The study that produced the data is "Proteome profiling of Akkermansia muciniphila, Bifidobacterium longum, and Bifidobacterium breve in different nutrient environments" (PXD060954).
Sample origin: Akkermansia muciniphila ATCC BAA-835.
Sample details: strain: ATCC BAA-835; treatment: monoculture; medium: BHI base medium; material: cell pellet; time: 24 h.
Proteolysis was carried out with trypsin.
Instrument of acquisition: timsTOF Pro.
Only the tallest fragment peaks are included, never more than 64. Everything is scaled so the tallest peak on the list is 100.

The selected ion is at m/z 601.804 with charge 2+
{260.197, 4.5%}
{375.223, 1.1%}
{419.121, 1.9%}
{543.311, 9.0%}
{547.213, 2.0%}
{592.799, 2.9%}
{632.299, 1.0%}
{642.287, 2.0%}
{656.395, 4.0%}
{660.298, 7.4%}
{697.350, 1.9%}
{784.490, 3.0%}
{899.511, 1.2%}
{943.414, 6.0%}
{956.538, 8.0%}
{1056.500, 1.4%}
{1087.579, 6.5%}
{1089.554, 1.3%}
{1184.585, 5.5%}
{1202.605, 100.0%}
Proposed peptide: DMGDKLPADLK (confidence 50%) or DMGDKIPADLK (confidence 50%)
The sequence fits with Ile and with Leu.
Precursor neutral mass: 1201.593 Da
Assigned peaks for the first candidate:
260.197 y2
375.223 y3
419.121 b4
543.311 y5
547.213 b5
592.799 prec-H2O^2
642.287 b6-H2O
656.395 y6
660.298 b6
784.490 y7
899.511 y8
943.414 b9
956.538 y9
1056.500 b10
1087.579 y10
1202.605 prec